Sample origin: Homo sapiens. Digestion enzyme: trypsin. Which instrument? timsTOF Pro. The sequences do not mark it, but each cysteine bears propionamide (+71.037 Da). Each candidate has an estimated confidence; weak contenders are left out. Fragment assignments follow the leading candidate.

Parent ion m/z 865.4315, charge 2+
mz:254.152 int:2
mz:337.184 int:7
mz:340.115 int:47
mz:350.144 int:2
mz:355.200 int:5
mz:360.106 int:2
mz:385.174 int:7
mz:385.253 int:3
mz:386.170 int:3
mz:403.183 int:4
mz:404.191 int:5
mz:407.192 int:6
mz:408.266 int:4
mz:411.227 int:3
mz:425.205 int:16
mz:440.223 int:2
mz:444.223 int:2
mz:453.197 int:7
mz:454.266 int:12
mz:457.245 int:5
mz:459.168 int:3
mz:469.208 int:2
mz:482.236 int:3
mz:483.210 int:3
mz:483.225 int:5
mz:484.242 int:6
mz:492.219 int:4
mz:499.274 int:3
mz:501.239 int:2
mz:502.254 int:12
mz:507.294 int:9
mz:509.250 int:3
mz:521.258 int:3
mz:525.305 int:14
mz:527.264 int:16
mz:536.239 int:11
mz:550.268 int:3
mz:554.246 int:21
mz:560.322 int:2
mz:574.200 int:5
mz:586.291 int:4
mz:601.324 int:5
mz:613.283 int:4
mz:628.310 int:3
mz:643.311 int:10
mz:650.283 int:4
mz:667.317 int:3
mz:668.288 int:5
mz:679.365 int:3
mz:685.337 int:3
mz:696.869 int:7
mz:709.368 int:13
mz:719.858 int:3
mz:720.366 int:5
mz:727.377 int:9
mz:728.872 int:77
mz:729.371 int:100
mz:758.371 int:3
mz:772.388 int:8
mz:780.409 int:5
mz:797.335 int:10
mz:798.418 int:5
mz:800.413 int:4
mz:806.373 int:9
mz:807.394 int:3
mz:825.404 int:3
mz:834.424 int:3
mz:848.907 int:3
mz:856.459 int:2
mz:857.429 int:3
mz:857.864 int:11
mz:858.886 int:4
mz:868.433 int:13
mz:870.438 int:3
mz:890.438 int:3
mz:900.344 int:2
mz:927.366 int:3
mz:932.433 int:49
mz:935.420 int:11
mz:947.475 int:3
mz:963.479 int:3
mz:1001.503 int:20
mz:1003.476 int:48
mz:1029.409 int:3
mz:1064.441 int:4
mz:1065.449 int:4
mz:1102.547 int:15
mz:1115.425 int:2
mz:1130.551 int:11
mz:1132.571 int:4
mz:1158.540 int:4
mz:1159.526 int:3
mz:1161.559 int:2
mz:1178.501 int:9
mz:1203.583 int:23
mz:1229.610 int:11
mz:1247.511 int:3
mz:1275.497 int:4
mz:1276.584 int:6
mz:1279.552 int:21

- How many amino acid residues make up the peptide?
  Residue count: 15.

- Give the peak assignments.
  385.253 -> y3, 932.433 -> y7, 1003.476 -> y8, 1102.547 -> y9, 1203.583 -> y10, 728.872 -> y13++, 772.388 -> y14++, 527.264 -> b5, 628.310 -> b6, 727.377 -> b7, 798.418 -> b8, 868.433 -> y7-CH4SO, 643.311 -> y11-NH3++, 696.869 -> y13-CH4SO++, 719.858 -> y13-H2O++, 720.366 -> y13-NH3++, 509.250 -> b5-H2O, 709.368 -> b7-H2O, 780.409 -> b8-H2O, 254.152 -> internal PGV, 355.200 -> internal PGVT, 454.266 -> internal PGVTV, 525.305 -> internal PGVTVA, 729.371 -> y13++ M+1

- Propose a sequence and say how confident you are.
  - WSPGVTVAPEM[+15.9949]CPIR, 90%
- WSPGVTVAP[+15.9949]EMCPIR, 5%
The fragments leave the site open.

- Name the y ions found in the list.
  y3, y7, y8, y9, y10, y13 and y14.

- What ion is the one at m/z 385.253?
  For m/z 385.253, the assignment is y3: the last 3 residues (PIR), charge 1+.

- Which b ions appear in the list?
  b5, b6, b7 and b8.